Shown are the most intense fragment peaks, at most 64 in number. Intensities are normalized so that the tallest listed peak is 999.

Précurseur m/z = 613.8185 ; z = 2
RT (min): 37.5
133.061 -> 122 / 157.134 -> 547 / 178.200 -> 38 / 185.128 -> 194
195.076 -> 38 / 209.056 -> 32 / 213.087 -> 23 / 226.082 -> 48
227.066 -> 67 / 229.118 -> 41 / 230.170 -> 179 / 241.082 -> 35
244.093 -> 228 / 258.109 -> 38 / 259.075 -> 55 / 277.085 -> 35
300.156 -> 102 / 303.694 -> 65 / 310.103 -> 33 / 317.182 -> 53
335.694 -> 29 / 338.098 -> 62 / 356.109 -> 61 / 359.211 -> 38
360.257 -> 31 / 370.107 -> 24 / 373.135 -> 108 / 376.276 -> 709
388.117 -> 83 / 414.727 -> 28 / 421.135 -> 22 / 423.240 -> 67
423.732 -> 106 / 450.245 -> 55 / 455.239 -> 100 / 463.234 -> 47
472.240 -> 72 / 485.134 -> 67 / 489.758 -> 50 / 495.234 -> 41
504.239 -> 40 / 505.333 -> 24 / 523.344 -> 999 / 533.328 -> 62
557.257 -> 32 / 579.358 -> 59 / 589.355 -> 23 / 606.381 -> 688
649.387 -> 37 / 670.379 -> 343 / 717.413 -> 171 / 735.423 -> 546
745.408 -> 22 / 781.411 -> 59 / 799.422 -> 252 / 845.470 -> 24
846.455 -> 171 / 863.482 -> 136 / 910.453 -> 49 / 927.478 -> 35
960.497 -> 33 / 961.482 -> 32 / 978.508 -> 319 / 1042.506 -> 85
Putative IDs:
1. AIDQEM(ox)FK(tmt) (99%)
Monoisotopic mass: 1225.6216 Da | Backbone bonds with an ion: 6 of 7 | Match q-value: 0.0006 | Protein: Glycine N-acyltransferase-like protein (Gm4952, Q5FW57) | Residues: 162-169 | Taxon: Mus musculus | Measured neutral mass: 1225.622 Da
Marked peaks: 523.344 y2 | 376.276 y1 | 606.381 y3-CH4SO | 157.134 a2 | 735.423 y4-CH4SO | 670.379 y3 | 978.508 y6-CH4SO | 799.422 y4 | 244.093 internal-DQ | 185.128 b2 | 230.170 tag ion | 863.482 y5-CH4SO | 373.135 internal-DQE | 300.156 b3 | 455.239 y5-H2O^2+ | 1042.506 y6 | 781.411 y4-H2O | 259.075 internal-EM(ox)-H2O | 910.453 y5-NH3 | 229.118 internal-ID | 258.109 internal-QE | 927.478 y5 | 277.085 internal-EM(ox) | 557.257 b5 | 505.333 y2-H2O

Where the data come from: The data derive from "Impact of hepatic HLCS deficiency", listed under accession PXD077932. Material from Mus musculus was analysed. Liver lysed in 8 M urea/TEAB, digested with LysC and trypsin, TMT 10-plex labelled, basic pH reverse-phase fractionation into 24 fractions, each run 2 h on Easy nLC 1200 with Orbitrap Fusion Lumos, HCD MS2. The sample: run type: fraction series; material: liver; genotype: Hlcs floxed; time: 24 h fasted; tmt mix: eGFP-injected control and iCre-injected Hlcs liver knockout; fraction: 9. The digest was prepared with trypsin. Spectra were acquired by HCD fragmentation; the instrument was Orbitrap Fusion Lumos.